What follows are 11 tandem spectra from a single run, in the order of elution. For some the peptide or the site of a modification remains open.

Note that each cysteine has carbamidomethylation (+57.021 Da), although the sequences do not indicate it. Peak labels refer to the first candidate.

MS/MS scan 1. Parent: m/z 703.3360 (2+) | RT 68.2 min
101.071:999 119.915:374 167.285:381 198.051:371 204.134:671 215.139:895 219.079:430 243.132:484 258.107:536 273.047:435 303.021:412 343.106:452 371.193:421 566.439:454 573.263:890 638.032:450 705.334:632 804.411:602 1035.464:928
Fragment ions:
101.071,imm. Q
204.134,y2
215.139,a2
243.132,b2
258.107,internal EQ
371.193,b3
573.263,y11-H2O^2+
705.334,y7
804.411,y8
1035.464,y10
Peptide: LEQACVGTVEN(+0.98)GK
Conf.: high, 90%
Monoisotopic mass: 1404.6555 Da
Matched intensity: 65%
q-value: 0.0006
Taxon: Physcomitrium patens

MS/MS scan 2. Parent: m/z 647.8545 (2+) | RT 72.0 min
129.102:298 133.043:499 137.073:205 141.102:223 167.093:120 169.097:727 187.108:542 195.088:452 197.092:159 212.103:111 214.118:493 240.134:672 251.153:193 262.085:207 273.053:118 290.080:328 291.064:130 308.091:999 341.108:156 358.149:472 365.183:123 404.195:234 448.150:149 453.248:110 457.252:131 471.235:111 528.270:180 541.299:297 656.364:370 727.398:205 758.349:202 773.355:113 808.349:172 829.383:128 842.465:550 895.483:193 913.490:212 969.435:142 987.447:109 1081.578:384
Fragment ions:
169.097,y2-H2O
187.108,y2
197.092,b2-NH3
214.118,b2
240.134,internal PAA
365.183,b4-NH3
453.248,b5
457.252,y9^2+
528.270,internal PVETT
541.299,y11^2+
656.364,internal PVETTK
727.398,y7-H2O
842.465,y8
895.483,y9-H2O
913.490,y9
1081.578,y11
Peptide: VNPAAPVETTKPA
Conf.: moderate, 80%

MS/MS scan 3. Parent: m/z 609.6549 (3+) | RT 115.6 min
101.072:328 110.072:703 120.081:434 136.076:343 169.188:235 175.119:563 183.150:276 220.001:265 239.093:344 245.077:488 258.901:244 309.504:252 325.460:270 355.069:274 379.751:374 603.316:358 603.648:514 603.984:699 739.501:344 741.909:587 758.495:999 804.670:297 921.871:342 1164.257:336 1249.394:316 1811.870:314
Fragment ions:
101.072,imm. Q
110.072,imm. H
120.081,imm. F
175.119,y1
245.077,b2
379.751,y6^2+
603.316,precursor-H2O^3+
603.648,precursor-NH3^3+
603.984,precursor-NH3^3+ isotope
741.909,y12^2+
758.495,y6
Peptide: EDVSEKDQHPLLFLR isolated at M+1
Conf.: high, 85%
Monoisotopic mass: 1824.9370 Da
Matched intensity: 58%
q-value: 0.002
Taxon: Physcomitrium patens

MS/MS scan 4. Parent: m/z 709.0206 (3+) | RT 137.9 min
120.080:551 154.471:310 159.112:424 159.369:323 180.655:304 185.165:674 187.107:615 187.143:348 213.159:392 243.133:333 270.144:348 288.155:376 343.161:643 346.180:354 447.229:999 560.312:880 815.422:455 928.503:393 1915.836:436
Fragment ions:
185.165,a2
213.159,b2
346.180,y4
447.229,y5
560.312,y6
Peptide: VLGYVESGM(+15.99)EQGANLITGGGR isolated at M+1
Conf.: low, 60%

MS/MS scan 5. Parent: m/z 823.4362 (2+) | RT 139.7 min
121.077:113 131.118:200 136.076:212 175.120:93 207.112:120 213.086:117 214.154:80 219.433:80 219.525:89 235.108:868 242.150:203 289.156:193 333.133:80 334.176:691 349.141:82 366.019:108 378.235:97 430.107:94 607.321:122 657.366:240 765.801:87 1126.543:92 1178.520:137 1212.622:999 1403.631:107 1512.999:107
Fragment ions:
136.076,imm. Y
175.120,y1
207.112,a2
213.086,internal PD
235.108,b2
334.176,b3
657.366,y6
1212.622,y11
Peptide: YAVVPDETIGPLTNR isolated at M+1
Conf.: high, 90%
Monoisotopic mass: 1643.8519 Da
Matched intensity: 62%
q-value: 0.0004
Taxon: Physcomitrium patens

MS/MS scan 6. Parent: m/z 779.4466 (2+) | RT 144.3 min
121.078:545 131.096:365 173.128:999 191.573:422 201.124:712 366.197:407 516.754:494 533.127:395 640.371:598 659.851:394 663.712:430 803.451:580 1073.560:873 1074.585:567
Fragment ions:
173.128,a2
201.124,b2
640.371,y6
803.451,y7
1073.560,y10
Peptide: TVIGINGVYPGPTIR isolated at M+1
Conf.: high, 90%
Monoisotopic mass: 1555.8722 Da
Matched intensity: 48%
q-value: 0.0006
Taxon: Physcomitrium patens

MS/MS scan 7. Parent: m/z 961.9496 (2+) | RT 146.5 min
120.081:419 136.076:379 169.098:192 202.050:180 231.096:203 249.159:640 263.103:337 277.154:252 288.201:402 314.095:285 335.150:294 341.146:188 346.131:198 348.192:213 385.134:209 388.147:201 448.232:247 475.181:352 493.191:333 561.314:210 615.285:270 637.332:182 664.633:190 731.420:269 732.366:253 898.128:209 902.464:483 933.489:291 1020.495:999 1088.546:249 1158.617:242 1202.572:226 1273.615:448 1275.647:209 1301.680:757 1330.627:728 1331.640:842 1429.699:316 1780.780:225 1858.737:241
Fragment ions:
120.081,imm. F
263.103,b2
335.150,y2
341.146,internal PQD
448.232,y3
475.181,b4-H2O
493.191,b4
561.314,y4
731.420,y6
933.489,y8
1273.615,y11
1330.627,y12
1331.640,y12 isotope
1429.699,y13
Peptide: FDTEVGPQDSDGLLICR isolated at M+1
Conf.: very high, 99%
Monoisotopic mass: 1920.8887 Da
Matched intensity: 39%
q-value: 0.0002
Taxon: Physcomitrium patens

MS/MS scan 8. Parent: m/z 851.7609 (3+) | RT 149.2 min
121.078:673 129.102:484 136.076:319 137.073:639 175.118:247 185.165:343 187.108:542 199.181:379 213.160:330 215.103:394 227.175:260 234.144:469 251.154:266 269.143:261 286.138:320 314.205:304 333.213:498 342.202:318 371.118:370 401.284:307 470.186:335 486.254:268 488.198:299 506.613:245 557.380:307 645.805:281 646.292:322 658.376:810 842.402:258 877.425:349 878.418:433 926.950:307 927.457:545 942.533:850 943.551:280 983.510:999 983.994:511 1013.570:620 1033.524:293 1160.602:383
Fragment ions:
129.102,y1-H2O
187.108,a2
215.103,b2
234.144,y2
286.138,internal VAD
314.205,internal TVL
333.213,y3
470.186,b5-H2O
488.198,b5
658.376,y6
877.425,y16^2+
926.950,y17^2+
927.457,y17^2+ isotope
983.510,y18^2+
1033.524,y9
Peptide: VDGDTVLVADVSSNFCSKPIDVSK isolated at M+1
Conf.: high, 90%
Monoisotopic mass: 2551.2476 Da
Matched intensity: 42%
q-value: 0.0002
Taxon: Physcomitrium patens

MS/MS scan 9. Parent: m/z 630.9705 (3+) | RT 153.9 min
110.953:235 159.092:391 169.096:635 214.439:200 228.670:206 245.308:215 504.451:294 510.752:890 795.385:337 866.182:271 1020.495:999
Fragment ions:
159.092,imm. W
169.096,internal PA
510.752,y9^2+
795.385,y7
1020.495,y9
Peptide: ESDAWPALPQDAYGLEK isolated at M+1
Conf.: low, 60%

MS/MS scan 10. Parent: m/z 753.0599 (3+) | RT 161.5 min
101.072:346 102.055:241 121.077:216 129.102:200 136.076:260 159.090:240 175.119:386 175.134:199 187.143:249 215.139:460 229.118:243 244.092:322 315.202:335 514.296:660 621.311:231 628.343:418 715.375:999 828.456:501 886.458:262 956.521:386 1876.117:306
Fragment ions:
101.072,imm. Q
102.055,imm. E
175.119,y1
187.143,a2
215.139,b2
229.118,internal ID
244.092,internal DQ
514.296,y4
628.343,y5
715.375,y6
828.456,y7
886.458,b8
956.521,y8
Peptide: LTVDTIDQGLDQQLSNPLER isolated at M+2
Conf.: high, 90%
Monoisotopic mass: 2254.1441 Da
Matched intensity: 73%
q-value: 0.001
Taxon: Physcomitrium patens

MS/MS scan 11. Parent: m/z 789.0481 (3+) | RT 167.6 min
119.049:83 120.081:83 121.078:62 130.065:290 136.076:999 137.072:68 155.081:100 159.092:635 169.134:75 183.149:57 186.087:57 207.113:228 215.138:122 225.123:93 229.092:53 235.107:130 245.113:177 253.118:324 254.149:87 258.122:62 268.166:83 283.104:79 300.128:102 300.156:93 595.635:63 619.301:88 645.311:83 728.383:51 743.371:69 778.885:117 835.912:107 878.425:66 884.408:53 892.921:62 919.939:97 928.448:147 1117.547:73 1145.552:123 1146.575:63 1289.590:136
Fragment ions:
136.076,imm. Y
137.072,b2-H2O
155.081,b2
159.092,imm. W
186.087,internal AN
229.092,internal NN
235.107,y2-H2O
253.118,y2
258.122,internal AW
268.166,b3
300.128,internal ANN
300.156,internal LAD
645.311,b12^2+
743.371,b14^2+
778.885,b15^2+
835.912,b16^2+
884.408,b17-NH3^2+
892.921,b17^2+
919.939,b18-NH3^2+
928.448,b18^2+
1145.552,y21-H2O^2+
1289.590,b12
Peptide: GPLENLNDHLADPVANNAWAYA
Conf.: high, 90%
Monoisotopic mass: 2364.1135 Da
Matched intensity: 67%
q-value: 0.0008

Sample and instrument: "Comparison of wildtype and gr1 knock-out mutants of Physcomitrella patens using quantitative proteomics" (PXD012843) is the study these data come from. Sample source (organism): Physcomitrium patens. The sample: material: protonema; treatment: low light; mixed genotypes: wild type background (plastid roGFP2 sensor line) and gr1 knockout. Digested with trypsin. Measured on Q Exactive (HCD).